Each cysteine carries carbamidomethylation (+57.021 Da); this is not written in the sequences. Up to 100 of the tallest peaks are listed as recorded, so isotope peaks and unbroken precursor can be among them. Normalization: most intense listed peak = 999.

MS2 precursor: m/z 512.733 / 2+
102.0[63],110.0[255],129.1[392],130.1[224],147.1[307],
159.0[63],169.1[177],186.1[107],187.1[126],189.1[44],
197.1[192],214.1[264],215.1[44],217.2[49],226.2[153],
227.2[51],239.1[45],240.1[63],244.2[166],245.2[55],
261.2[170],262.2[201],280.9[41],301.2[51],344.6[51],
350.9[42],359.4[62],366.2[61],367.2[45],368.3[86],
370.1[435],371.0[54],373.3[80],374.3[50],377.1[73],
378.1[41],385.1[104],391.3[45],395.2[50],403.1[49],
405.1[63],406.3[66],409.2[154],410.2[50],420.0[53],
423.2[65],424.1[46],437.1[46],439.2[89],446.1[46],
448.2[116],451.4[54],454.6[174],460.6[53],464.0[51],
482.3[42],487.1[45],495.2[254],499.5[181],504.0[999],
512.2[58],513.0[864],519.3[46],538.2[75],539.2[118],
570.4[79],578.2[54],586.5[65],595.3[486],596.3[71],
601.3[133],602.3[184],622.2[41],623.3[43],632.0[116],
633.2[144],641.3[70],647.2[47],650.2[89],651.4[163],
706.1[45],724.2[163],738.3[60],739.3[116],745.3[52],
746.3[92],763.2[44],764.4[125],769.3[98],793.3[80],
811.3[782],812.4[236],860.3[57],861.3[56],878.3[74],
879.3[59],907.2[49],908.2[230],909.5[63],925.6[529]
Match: VNSEGEFDK (high)
Modified residues: none
Calculated monoisotopic mass: 1023.4509 Da
Intensity explained: 42%
Backbone bonds with an ion: 8 of 8
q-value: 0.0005
Species: Homo sapiens
Neutral mass: 1023.451 Da
Residues the ladder does not order: none
Ion assignments: [(504.0, "p-H2O++"), (811.3, "y7"), (925.6, "y8"), (595.3, "y5"), (129.1, "y1-H2O"), (147.1, "y1"), (214.1, "b2"), (812.4, "y7 isotope"), (262.2, "y2"), (197.1, "b2-NH3"), (244.2, "y2-H2O"), (724.2, "y6"), (409.2, "y3"), (186.1, "a2"), (746.3, "b7-NH3"), (793.3, "y7-H2O"), (538.2, "y4"), (878.3, "b8"), (596.3, "y5 isotope"), (860.3, "b8-H2O"), (745.3, "b7-H2O"), (301.2, "b3"), (410.2, "y3 isotope"), (391.3, "y3-H2O")]

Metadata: Species listed for the study: Homo sapiens and Human coronavirus OC43. Sample details: strain: HEK293; material: cells. The peptides result from digestion with trypsin. Precursors were fragmented using HCD; instrument: Orbitrap Fusion Lumos. Fragments were measured at unit resolution, so match them within 0.5 m/z.